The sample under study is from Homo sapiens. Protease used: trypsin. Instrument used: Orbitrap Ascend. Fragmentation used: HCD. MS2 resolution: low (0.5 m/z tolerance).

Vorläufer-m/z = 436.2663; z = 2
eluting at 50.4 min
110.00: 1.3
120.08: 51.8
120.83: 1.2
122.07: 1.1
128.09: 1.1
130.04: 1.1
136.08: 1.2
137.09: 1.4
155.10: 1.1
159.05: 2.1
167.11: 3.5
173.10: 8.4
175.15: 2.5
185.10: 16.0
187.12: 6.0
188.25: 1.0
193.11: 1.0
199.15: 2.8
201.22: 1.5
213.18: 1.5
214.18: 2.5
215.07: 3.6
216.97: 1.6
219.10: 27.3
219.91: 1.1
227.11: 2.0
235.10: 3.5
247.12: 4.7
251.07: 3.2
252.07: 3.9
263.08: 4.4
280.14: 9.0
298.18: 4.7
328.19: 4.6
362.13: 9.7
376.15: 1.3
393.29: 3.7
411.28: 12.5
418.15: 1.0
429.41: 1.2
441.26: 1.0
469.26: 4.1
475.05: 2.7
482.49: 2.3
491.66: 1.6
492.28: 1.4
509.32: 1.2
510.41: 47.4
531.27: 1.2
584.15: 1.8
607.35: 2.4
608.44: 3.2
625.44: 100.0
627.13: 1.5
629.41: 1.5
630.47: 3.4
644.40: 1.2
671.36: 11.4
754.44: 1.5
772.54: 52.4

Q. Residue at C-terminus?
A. The residue is arginine (R).

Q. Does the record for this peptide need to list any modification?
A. Yes, specifically a heavy SILAC label on R7.

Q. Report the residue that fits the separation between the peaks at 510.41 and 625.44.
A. Taking the difference yields 115.03, in agreement with aspartate (D), residue mass 115.03.

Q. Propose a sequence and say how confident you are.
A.
1. VFDVIIR(+10), near certain

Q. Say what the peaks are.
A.
ion	m/z
imm(F)	120.08
y1-H2O	167.11
y1	185.10
a2	219.10
b2	247.12
y2-H2O	280.14
y2	298.18
b3	362.13
y3-H2O	393.29
y3	411.28
y4	510.41
y5-H2O	607.35
y5-NH3	608.44
y5	625.44
y6	772.54